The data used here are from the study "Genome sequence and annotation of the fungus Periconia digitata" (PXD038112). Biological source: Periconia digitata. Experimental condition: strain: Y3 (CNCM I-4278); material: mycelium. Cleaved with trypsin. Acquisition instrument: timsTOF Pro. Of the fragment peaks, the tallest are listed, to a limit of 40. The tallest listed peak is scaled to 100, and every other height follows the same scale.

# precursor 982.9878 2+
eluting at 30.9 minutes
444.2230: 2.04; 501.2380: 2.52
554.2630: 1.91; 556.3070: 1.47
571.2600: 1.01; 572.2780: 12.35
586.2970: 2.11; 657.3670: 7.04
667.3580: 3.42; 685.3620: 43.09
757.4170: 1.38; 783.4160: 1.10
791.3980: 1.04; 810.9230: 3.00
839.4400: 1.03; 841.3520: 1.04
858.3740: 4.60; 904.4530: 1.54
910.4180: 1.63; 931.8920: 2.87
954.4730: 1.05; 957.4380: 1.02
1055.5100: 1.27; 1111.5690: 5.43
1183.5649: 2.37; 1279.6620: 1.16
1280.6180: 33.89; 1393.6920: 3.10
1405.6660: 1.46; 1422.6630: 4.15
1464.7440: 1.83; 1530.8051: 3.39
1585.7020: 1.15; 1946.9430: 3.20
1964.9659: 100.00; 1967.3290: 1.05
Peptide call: TGWVGAIPGATYSTGVGSGAR - 0.99
PTMs: none
Calculated mass: 1963.9752 Da
Error: -7.2 ppm
Intensity explained: 85%
Bonds covered: 10 of 20
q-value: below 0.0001
Species: Periconia digitata
Order taken from the database: T1-W3, S13-R21
Assignments:
444.2230: 2.04 <b4>; 501.2380: 2.52 <b5>
554.2630: 1.91 <b6-H2O>; 556.3070: 1.47 <unknown>
571.2600: 1.01 <unknown>; 572.2780: 12.35 <b6>
586.2970: 2.11 <y7-NH3>; 657.3670: 7.04 <a7>
667.3580: 3.42 <b7-H2O>; 685.3620: 43.09 <b7>
757.4170: 1.38 <unknown>; 783.4160: 1.10 <unknown>
791.3980: 1.04 <y9>; 810.9230: 3.00 <y18++>
839.4400: 1.03 <b9>; 841.3520: 1.04 <unknown>
858.3740: 4.60 <unknown>; 904.4530: 1.54 <unknown>
910.4180: 1.63 <unknown>; 931.8920: 2.87 <unknown>
954.4730: 1.05 <y10>; 957.4380: 1.02 <unknown>
1055.5100: 1.27 <y11>; 1111.5690: 5.43 <unknown>
1183.5649: 2.37 <y13>; 1279.6620: 1.16 <unknown>
1280.6180: 33.89 <y14>; 1393.6920: 3.10 <y15>
1405.6660: 1.46 <unknown>; 1422.6630: 4.15 <unknown>
1464.7440: 1.83 <y16>; 1530.8051: 3.39 <unknown>
1585.7020: 1.15 <unknown>; 1946.9430: 3.20 <unknown>
1964.9659: 100.00 <precursor>; 1967.3290: 1.05 <unknown>